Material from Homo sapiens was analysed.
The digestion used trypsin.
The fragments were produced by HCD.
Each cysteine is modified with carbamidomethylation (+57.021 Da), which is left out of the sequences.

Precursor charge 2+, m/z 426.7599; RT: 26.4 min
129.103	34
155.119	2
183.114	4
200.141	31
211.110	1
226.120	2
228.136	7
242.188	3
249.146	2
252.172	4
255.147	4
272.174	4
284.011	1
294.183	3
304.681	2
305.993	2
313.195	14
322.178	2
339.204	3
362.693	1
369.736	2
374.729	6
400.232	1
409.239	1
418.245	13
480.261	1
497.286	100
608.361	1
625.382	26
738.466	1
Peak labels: [(272.174, "y2 +PR"), (400.232, "y3 +Q"), (497.286, "y4 +P"), (249.146, "y4²⁺"), (625.382, "y5 +K"), (313.195, "y5²⁺"), (738.466, "y6 +L"), (369.736, "y6²⁺"), (228.136, "b2 +NL"), (255.147, "y2-NH3"), (480.261, "y4-NH3"), (608.361, "y5-NH3"), (304.681, "y5-NH3²⁺"), (211.110, "b2-NH3"), (339.204, "b3-NH3"), (200.141, "a2"), (418.245, "prec-NH3²⁺"), (226.120, "internal-PQ"), (242.188, "internal-LK")]
Suggested sequence: NLKPQPR [99%]
Monoisotopic mass: 851.4977 Da
Precursor mass error: +8.8 ppm
Matched intensity: 78%
Backbone bonds with an ion: 5 of 6
Neutral mass: 851.505 Da